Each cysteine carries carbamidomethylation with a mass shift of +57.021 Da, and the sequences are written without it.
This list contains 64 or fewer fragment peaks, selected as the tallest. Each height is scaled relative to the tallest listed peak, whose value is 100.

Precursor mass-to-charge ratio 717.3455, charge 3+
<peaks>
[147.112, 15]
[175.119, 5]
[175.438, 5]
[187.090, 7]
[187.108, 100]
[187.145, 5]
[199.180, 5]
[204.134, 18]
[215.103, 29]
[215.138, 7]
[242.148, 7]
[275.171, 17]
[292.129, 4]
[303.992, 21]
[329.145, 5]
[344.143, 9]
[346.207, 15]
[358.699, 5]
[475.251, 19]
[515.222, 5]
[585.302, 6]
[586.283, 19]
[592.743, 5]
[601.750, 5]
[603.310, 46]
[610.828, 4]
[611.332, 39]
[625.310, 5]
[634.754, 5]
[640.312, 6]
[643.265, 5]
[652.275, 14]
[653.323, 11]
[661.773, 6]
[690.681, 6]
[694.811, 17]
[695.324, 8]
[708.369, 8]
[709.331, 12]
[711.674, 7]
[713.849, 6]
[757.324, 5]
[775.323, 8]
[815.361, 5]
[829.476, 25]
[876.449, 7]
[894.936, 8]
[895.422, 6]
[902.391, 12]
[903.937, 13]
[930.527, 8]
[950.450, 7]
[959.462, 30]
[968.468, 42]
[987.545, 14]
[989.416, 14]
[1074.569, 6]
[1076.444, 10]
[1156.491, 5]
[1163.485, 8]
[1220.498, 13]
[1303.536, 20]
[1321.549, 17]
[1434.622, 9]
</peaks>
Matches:
* DVEEDRASSSSGTIIQEAAGK | 0.99
Modifications: none
Chemical formula: C86H144N26O38
Mass error: +0.6 ppm
Bonds covered: 16 of 20
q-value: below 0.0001
Source protein: Nesprin-2 (SYNE2, F1MF78)
Precursor neutral mass: 2149.015 Da
Annotation: y1 at 147.112; y2 at 204.134; y3 at 275.171; y4 at 346.207; y5 at 475.251; y6 at 603.310; y7²⁺ at 358.699; y8 at 829.476; y9 at 930.527; y10 at 987.545; y11 at 1074.569; y18²⁺ at 903.937; y19²⁺ at 968.468; b2 at 215.103; b3 at 344.143; b7 at 815.361; b8 at 902.391; b9 at 989.416; b10 at 1076.444; b11 at 1163.485; b12 at 1220.498; b13 at 1321.549; b14 at 1434.622; y6-H2O at 585.302; y6-NH3 at 586.283; y18-H2O²⁺ at 894.936; y18-NH3²⁺ at 895.422; y19-H2O²⁺ at 959.462; b12-H2O²⁺ at 601.750; b13-H2O at 1303.536; b13-H2O²⁺ at 652.275; a2 at 187.108; p-NH3³⁺ at 711.674; internal-TI-CO at 187.145; internal-TI at 215.138; internal-IQ at 242.148; internal-QEA at 329.145

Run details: organism=Bos taurus. Protein cleavage by trypsin. These are HCD spectra acquired on Q Exactive.